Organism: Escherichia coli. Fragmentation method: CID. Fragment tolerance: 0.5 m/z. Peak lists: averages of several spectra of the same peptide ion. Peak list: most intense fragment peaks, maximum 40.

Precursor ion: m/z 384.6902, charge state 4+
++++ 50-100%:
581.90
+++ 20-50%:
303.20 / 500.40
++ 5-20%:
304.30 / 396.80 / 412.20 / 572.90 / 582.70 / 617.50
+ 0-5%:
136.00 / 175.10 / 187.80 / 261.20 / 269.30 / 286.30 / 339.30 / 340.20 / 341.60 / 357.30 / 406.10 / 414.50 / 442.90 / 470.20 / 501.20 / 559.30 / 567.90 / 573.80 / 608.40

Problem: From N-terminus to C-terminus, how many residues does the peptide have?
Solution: 12 residues long.

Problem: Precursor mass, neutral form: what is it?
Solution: 1534.732 Da, found by subtracting 1.00728 from the m/z and multiplying the difference by 4.

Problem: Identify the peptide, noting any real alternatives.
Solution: KVEHWFGDYAQR
Confidence: secure, 99%

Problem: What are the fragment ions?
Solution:
* 175.10 = y1
* 303.20 = y2
* 269.30 = y4++
* 442.90 = b7++
* 500.40 = b8++
* 581.90 = b9++
* 617.50 = b10++
* 412.20 = b10+++
* 572.90 = b9-H2O++
* 608.40 = b10-H2O++
* 136.00 = Imm-Y